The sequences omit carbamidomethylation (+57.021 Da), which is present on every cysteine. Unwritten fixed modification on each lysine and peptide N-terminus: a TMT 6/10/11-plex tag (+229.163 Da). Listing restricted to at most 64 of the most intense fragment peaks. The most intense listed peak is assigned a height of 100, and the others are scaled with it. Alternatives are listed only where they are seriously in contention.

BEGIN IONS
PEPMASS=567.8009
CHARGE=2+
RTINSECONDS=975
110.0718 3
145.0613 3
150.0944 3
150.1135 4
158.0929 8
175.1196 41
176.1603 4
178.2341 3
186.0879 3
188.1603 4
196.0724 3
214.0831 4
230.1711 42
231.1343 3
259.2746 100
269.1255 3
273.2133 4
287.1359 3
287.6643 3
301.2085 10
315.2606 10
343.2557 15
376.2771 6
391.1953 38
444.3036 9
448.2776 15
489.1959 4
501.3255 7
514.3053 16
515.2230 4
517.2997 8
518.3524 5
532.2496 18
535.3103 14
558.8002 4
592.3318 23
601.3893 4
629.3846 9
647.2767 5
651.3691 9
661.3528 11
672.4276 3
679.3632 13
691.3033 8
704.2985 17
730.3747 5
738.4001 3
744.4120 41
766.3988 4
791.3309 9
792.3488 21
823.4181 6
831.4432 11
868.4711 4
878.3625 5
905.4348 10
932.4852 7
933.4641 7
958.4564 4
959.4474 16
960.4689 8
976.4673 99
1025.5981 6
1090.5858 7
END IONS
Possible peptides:
#1 LTGQDSER - 0.99
Mods: only the fixed ones
Precursor mass error: -0.6 ppm
Backbone bonds with an ion: 7 of 7
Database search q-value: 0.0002
Protein's organism: Bacillus subtilis
Measured neutral mass: 1133.587 Da
Order not shown by the fragments: none
Peaks accounted for:
y1: 175.1196
y3: 391.1953
y6: 691.3033
y7: 792.3488
b1: 343.2557
b2: 444.3036
b3: 501.3255
b4: 629.3846
b5: 744.4120
b6: 831.4432
y1-NH3: 158.0929
y2-NH3: 287.1359
y4-NH3: 489.1959
a1: 315.2606
a4: 601.3893
p-H2O 2+: 558.8002
tag ion: 230.1711

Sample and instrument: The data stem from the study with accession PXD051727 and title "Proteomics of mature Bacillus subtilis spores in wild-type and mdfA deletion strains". The sample under study is from Bacillus subtilis PY79. Sample conditions: strain: PY79; material: mature spores; extract: high pH reversed-phase peptide fraction; fraction: 1. For digestion, trypsin was used. Recorded on Orbitrap Fusion.